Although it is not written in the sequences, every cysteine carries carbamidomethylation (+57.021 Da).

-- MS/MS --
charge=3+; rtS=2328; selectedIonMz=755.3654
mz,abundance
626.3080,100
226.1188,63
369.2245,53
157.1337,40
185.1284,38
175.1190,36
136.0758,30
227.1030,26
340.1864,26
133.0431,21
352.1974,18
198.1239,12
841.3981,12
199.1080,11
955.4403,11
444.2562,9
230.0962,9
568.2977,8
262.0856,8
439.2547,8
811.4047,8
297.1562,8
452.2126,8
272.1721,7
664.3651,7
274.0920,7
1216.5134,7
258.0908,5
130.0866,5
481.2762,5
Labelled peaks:
m/z 175.1190: y1
m/z 272.1721: y2
m/z 369.2245: y3
m/z 626.3080: y5
m/z 841.3981: y7
m/z 955.4403: y8
m/z 1216.5134: y10
m/z 185.1284: b2
m/z 481.2762: b5
m/z 352.1974: y3-NH3
m/z 157.1337: a2
m/z 198.1239: internal PQ-CO
m/z 199.1080: internal PE-CO
m/z 226.1188: internal PQ
m/z 227.1030: internal PE
m/z 230.0962: internal PC-CO
m/z 258.0908: internal PC
m/z 262.0856: internal TC
m/z 297.1562: internal APQ
m/z 340.1864: internal PEL
m/z 439.2547: internal PELV
m/z 452.2126: internal PQPE
m/z 568.2977: internal PELVE
m/z 664.3651: internal PQPELV
m/z 133.0431: immonium C(cam)
Sequences that fit:
- ALAPQPELVETCNSQPCPPR (confidence 0.90)
Mods: only the fixed ones
Monoisotopic mass: 2263.0725 Da
Share of listed intensity explained: 90%
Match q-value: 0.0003
Protein: ADAM metallopeptidase with thrombospondin type 1 motif 13 (ADAMTS13, A0A9L0SAN3)
Protein positions: 923-942

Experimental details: Taxon: Equus caballus. Sample details: material: synovial fluid; health: osteoarthritis; extract: ProteoMiner low-abundance protein enrichment, on-bead tryptic digest. Digestion of the proteins employed trypsin. The spectra were recorded on Q Exactive.